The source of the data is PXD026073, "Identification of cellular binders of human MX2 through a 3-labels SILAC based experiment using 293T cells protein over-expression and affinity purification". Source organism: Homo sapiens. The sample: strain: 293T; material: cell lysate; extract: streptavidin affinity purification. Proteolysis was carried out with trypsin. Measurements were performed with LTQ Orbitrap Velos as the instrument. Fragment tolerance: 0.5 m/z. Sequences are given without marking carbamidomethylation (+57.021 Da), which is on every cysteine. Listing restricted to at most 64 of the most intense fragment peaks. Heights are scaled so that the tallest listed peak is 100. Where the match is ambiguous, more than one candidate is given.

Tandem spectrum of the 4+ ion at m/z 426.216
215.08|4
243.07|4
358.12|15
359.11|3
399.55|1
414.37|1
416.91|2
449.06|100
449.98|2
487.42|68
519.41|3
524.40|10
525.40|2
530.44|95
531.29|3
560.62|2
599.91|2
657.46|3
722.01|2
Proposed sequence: IEDIRAEQEREGEK
Chance of being right: 90%
Molecular formula: C69H116N22O28
Theoretical neutral mass: 1700.8329 Da
Cleavages seen: 4 of 13
Protein: Interferon-induced GTP-binding protein Mx1 (MX1, P20591)
What each peak is:
- y11^3+, 449.06
- y13^3+, 530.44
- y12^3+, 487.42
- b3, 358.12
- y13-H2O^3+, 524.40
- b2, 243.07
- a2, 215.08
- b13^3+, 519.41
- b3 isotope, 359.11